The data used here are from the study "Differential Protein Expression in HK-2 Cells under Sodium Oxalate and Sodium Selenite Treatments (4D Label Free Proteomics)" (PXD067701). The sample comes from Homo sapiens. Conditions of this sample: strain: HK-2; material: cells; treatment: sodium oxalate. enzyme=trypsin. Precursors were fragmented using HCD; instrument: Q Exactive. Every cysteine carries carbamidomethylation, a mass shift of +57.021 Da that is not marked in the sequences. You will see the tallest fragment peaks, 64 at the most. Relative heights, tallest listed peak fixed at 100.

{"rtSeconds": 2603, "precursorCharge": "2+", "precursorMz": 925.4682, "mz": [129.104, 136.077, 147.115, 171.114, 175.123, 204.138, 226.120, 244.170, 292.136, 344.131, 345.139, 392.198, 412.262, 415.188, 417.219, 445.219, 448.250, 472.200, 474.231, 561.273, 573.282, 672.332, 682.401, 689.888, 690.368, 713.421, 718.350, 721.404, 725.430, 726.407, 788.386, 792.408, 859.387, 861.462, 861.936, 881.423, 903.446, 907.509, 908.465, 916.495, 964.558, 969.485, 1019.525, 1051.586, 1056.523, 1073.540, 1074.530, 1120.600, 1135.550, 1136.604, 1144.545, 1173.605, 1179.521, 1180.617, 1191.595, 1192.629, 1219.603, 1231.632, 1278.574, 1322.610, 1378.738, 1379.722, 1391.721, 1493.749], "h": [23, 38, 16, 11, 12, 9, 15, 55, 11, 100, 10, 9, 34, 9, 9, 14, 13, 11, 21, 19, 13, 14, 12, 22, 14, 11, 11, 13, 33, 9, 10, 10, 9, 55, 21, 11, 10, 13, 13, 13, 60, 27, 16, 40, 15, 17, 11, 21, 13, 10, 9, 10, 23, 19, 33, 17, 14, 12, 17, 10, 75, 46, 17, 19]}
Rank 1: GAPMDPTESPAAPEAALPK - 0.99
Mods: none
Formula: C80H128N20O28S
Calculated monoisotopic mass: 1848.8928 Da
Intensity explained: 36%
Cleavages seen: 9 of 18
Protein: Cyclic GMP-AMP synthase (CGAS, Q8N884)
Position in protein: 29-47
Observed mass: 1848.922 Da
Order not fixed by the main ion series: G1-P3, P6-T7, P10-A12, P13-L17
Explained peaks: 129.10 y1-H2O, 147.12 y1, 226.12 b3, 244.17 y2, 344.13 int. PMD, 415.19 int. PTES, 472.20 b5, 725.43 y7, 964.56 y10, 1051.59 y11, 1180.62 y12, 1378.74 y14, 1493.75 y15